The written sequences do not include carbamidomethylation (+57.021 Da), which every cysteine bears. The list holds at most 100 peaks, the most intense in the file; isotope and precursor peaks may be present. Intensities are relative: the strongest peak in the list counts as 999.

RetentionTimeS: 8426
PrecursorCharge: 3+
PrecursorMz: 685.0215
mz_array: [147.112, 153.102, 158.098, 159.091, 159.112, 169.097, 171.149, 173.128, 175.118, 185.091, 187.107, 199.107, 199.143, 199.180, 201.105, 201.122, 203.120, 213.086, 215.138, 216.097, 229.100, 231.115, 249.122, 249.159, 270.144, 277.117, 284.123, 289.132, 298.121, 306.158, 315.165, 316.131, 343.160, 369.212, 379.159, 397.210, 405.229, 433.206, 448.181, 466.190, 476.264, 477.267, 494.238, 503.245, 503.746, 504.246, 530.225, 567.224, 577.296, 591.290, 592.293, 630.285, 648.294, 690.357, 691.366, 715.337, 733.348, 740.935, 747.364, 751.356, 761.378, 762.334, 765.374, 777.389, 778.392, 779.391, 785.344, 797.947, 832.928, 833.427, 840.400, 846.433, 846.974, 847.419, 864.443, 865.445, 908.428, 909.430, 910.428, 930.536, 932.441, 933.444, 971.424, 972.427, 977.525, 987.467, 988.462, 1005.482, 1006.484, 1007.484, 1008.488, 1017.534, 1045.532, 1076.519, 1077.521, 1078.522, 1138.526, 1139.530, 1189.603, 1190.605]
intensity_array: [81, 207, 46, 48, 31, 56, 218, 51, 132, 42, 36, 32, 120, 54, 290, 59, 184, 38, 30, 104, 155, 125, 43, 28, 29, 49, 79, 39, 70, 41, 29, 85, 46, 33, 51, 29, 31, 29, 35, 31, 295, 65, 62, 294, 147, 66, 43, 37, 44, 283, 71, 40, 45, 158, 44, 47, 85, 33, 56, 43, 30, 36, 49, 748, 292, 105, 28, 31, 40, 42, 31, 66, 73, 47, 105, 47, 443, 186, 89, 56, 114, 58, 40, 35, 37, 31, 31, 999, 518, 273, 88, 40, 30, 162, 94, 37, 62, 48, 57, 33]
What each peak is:
| m/z | ion |
|---|---|
| 175.12 | y1+ |
| 306.16 | y2+ |
| 405.23 | y3+ |
| 476.26 | y4+ |
| 591.29 | y5+ |
| 690.36 | y6+ |
| 777.39 | y7+ |
| 908.43 | y8+ |
| 1005.48 | y9+ |
| 503.25 | y9++ |
| 1076.52 | y10+ |
| 1189.60 | y11+ |
| 199.14 | b2+ |
| 577.30 | b5+ |
| 751.36 | b7+ |
| 864.44 | b8+ |
| 977.53 | b9+ |
| 289.13 | y2-NH3+ |
| 987.47 | y9-H2O+ |
| 988.46 | y9-NH3+ |
| 494.24 | y9-H2O++ |
| 397.21 | b4-NH3+ |
| 733.35 | b7-H2O+ |
| 846.43 | b8-H2O+ |
| 847.42 | b8-NH3+ |
| 171.15 | a2+ |
| 159.11 | int VS-CO |
| 169.10 | int AP |
| 173.13 | int SL-CO |
| 187.11 | int VS |
| 201.11 | int PM-CO |
| 201.12 | int SL |
| 203.12 | int VM-CO |
| 216.10 | int SQ |
| 229.10 | int PM |
| 231.12 | int VM |
| 298.12 | int PMS-H2O |
| 315.17 | int VSQ |
| 316.13 | int PMS |
| 379.16 | int SQY |
| 466.19 | int SQYS |
| 530.23 | int PMSVD |
| 477.27 | y4+ 13C |
| 503.75 | y9++ 13C |
| 504.25 | y9++ 13C2 |
| 592.29 | y5+ 13C |
| 691.37 | y6+ 13C |
| 778.39 | y7+ 13C |
| 779.39 | y7+ 13C2 |
| 865.45 | b8+ 13C |
| 909.43 | y8+ 13C |
| 910.43 | y8+ 13C2 |
| 1006.48 | y9+ 13C |
| 1007.48 | y9+ 13C2 |
| 1008.49 | y9+ 13C3 |
| 1077.52 | y10+ 13C |
| 1078.52 | y10+ 13C2 |
| 1190.61 | y11+ 13C |
Peptide matches:
* VVSQYSSLLAPMSVDAVMR - near certain
Chemical formula: C89H149N23O28S2
Monoisotopic mass: 2052.0384 Da
Error: +2.1 ppm
Explained intensity: 80%
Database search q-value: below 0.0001
Source protein: T-complex protein 1 subunit delta (CCT4, A0A671TEU4)
Residues: 177-195
Taxon: Sparus aurata
Measured neutral mass: 2052.043 Da

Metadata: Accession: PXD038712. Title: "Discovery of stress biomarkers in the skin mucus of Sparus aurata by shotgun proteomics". Sample species: Sparus aurata. Sample conditions: material: skin mucus; treatment: hypoxia. The peptides come from proteins digested with trypsin. The instrument in this experiment was Q Exactive.